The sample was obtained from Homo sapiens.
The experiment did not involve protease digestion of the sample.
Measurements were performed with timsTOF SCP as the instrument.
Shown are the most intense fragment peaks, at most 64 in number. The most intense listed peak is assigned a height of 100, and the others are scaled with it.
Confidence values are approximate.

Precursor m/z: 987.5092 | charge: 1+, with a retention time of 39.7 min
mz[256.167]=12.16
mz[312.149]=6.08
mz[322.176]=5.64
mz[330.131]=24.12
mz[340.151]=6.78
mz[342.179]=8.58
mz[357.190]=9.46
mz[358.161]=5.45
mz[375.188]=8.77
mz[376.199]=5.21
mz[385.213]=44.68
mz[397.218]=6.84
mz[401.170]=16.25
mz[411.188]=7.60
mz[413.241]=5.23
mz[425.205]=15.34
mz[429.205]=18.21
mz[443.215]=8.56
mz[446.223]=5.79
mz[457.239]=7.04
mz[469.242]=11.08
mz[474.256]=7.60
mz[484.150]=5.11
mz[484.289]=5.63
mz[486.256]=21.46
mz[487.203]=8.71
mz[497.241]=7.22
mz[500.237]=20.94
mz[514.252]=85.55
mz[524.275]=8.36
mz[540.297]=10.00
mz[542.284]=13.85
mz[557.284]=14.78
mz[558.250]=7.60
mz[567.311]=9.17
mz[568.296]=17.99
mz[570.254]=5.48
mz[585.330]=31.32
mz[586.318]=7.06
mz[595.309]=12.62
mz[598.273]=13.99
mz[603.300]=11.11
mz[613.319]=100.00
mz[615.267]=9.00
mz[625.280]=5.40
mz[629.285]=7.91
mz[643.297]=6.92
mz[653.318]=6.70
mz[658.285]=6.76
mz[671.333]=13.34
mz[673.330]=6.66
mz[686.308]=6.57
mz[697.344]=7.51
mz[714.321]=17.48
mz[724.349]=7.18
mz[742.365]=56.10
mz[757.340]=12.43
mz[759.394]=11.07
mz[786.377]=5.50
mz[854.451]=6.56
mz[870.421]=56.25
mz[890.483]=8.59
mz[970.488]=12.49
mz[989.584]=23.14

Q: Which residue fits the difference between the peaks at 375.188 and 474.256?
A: The residue matching the gap of 99.068 is valine (V), residue mass 99.068.

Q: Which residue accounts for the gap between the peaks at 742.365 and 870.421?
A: Gap 128.056: glutamine (Q), residue mass 128.059.

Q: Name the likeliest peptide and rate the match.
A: ALAEEVEQV
Assignment confidence: 99%

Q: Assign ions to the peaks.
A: 256.167: b3, 330.131: internal AEE, 340.151: internal EEV-H2O, 358.161: internal EEV, 375.188: y3, 385.213: b4, 429.205: internal AEEV, 443.215: internal LAEE, 474.256: y4, 486.256: a5, 487.203: internal EEVE, 514.252: b5, 585.330: a6, 595.309: b6-H2O, 603.300: y5, 613.319: b6, 724.349: b7-H2O, 742.365: b7, 870.421: b8